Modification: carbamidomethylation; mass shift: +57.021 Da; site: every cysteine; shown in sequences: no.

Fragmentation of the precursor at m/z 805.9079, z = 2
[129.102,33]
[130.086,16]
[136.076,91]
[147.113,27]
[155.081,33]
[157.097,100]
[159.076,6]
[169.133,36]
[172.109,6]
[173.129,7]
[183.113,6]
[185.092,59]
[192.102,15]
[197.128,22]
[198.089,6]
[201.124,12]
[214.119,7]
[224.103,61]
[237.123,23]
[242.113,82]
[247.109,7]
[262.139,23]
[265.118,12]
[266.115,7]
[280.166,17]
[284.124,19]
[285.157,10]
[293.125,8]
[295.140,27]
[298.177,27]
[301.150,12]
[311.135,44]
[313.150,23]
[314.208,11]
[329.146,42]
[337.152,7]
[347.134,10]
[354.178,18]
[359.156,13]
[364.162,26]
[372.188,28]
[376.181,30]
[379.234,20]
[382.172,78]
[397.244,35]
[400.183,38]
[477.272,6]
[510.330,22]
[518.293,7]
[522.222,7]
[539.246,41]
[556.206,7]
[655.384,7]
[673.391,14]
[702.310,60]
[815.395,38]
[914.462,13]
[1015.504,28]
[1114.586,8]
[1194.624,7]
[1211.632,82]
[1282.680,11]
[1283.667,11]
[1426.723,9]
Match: SPGSAPVTVIYYNDK (near certain)
Mods: none; Calculated monoisotopic mass: 1609.7988 Da; Share of listed intensity explained: 84%; Protein match: Ig-like domain-containing protein (A0A8V0ZVP0); Precursor neutral mass: 1609.801 Da
Identified fragments: {"129.102": "y1-H2O", "130.086": "y1-NH3", "136.076": "Y immonium", "147.113": "y1", "155.081": "internal PG", "157.097": "a2", "159.076": "internal SA", "169.133": "internal PV-CO", "173.129": "internal VT-CO", "183.113": "internal VT-H2O", "185.092": "b2", "197.128": "internal PV", "201.124": "internal VT", "214.119": "a3", "224.103": "b3-H2O", "242.113": "b3", "262.139": "y2", "280.166": "internal PVT-H2O", "298.177": "internal PVT", "301.150": "a4", "311.135": "b4-H2O", "313.150": "internal PGSA", "314.208": "internal TVI", "329.146": "b4", "359.156": "y3-NH3", "372.188": "a5", "376.181": "y3", "382.172": "b5-H2O", "397.244": "internal PVTV", "400.183": "b5", "477.272": "internal TVIY", "510.330": "internal PVTVI", "522.222": "y4-NH3", "539.246": "y4", "556.206": "internal YYND", "673.391": "internal PVTVIY", "702.310": "y5", "815.395": "y6", "914.462": "y7", "1015.504": "y8", "1114.586": "y9", "1211.632": "y10", "1282.680": "y11", "1426.723": "y13"}

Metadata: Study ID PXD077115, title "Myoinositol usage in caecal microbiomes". Derived from Gallus gallus. Recorded for this sample: material: enrichment culture cell pellet from caecal digesta; treatment: 13C-labelled myo-inositol, 1 mM; dose: 1 mM; time: 8 hour incubation; medium: anaerobic minimal medium, 39 °C. The enzyme used for digestion was trypsin. Mass spectrometer Q Exactive HF, fragmentation HCD.